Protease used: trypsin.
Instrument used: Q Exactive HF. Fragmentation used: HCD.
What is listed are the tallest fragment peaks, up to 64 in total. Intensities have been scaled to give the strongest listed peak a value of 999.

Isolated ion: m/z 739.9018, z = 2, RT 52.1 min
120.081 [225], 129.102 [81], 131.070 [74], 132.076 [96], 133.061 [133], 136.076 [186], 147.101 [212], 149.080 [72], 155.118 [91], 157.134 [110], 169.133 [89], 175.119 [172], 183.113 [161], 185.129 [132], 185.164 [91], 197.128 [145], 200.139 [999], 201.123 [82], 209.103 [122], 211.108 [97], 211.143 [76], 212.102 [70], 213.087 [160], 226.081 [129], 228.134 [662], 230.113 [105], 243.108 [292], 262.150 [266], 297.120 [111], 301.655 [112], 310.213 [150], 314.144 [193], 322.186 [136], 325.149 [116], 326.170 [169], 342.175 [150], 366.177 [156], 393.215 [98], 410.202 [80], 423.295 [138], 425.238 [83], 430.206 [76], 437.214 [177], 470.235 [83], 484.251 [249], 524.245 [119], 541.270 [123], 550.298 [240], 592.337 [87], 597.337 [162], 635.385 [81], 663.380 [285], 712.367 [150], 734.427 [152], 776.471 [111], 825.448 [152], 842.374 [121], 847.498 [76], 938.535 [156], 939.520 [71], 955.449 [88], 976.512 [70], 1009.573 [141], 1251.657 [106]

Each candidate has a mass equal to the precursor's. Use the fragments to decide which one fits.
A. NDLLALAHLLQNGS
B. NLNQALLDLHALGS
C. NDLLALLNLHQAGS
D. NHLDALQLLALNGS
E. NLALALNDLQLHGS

Which one? B, NLNQALLDLHALGS. Looking at matched b and y ions, we get 0 for A, 11 for B, 0 for C, 0 for D and 5 for E.

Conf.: very high
Assigned peaks: 200.139: a2; 228.134: b2; 484.251: y5; 314.144: int. NQA; 437.214: int. DLHA; 597.337: y6; 938.535: y9; 366.177: int. DLH; 825.448: y8; 342.175: b3; 712.367: y7; 1009.573: y10; 322.186: int. LHA; 541.270: b5; 524.245: b5-NH3; 325.149: b3-NH3; 1251.657: y12; 211.108: b2-NH3; 470.235: b4